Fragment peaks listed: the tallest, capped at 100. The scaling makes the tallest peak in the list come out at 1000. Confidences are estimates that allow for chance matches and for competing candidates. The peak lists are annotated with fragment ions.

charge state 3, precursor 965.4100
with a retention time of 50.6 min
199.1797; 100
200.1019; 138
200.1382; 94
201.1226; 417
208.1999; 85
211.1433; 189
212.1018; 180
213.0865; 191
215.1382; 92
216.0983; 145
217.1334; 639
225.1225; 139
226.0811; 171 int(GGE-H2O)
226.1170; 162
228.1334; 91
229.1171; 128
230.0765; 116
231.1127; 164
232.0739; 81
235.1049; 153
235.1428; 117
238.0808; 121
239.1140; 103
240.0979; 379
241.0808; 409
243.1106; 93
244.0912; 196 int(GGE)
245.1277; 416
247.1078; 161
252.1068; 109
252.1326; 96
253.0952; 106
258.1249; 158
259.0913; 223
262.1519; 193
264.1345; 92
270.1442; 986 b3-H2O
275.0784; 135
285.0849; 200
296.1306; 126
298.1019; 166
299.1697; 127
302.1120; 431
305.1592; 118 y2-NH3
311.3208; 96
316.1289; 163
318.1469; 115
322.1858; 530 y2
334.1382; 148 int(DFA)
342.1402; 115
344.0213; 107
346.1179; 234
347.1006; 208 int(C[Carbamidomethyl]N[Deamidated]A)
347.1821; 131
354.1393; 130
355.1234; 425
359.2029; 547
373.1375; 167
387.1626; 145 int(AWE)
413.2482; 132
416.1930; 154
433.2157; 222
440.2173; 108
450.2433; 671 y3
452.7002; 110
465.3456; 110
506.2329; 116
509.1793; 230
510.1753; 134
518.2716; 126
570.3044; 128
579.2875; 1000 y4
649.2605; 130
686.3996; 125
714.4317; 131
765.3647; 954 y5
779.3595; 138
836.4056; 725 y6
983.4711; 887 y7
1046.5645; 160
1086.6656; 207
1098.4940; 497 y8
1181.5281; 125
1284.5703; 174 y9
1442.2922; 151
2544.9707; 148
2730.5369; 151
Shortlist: {"STVYC[Carbamidomethyl]N[Deamidated]AIAQGGEEEWDFAWEQFR": "50%", "STVYC[Carbamidomethyl]NAIAQ[Deamidated]GGEEEWDFAWEQFR": "35%", "STVYC[Carbamidomethyl]NAIAQGGEEEWDFAWEQFR selected as M+1": "5%"}
Observed mass: 2893.208 Da

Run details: Organism: Homo sapiens. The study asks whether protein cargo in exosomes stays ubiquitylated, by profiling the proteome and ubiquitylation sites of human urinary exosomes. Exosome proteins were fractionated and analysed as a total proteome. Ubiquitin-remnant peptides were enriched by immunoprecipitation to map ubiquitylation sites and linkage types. The sample: material: urinary exosomes. Protein cleavage by trypsin. Method used for fragmentation: HCD.